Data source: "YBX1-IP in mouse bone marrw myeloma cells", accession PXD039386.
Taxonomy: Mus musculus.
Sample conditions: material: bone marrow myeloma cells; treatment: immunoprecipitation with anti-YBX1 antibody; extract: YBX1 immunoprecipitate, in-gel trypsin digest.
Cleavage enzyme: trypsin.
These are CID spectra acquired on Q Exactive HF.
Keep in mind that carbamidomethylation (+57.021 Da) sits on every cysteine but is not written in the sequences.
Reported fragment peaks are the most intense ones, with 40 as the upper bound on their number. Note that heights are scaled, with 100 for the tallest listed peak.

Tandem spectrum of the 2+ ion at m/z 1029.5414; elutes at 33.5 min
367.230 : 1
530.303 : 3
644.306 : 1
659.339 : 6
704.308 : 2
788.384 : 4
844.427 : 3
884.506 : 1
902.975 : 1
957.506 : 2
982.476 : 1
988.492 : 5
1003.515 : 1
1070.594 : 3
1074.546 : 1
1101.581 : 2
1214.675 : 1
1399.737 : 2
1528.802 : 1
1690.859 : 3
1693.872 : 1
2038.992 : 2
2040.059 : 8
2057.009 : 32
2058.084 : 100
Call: PGVIYEGQLISIQQYGHR, 90%
Mods: none; Molecular formula: C93H144N26O27; Calculated monoisotopic mass: 2057.0694 Da; Precursor mass error: -0.6 ppm; Explained intensity: 71%; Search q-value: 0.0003; Protein match: Fibronectin (Fn1, P11276); Termini: one end was not made by the enzyme
What each peak is: 2058.084 [precursor]; 659.339 [b6]; 988.492 [y8]; 788.384 [y6]; 1070.594 [b10]; 844.427 [b8]; 530.303 [b5]; 1101.581 [y9]; 957.506 [b9]; 1399.737 [y12]; 367.230 [b4]; 1214.675 [y10]; 902.975 [y15^2]; 1528.802 [y13]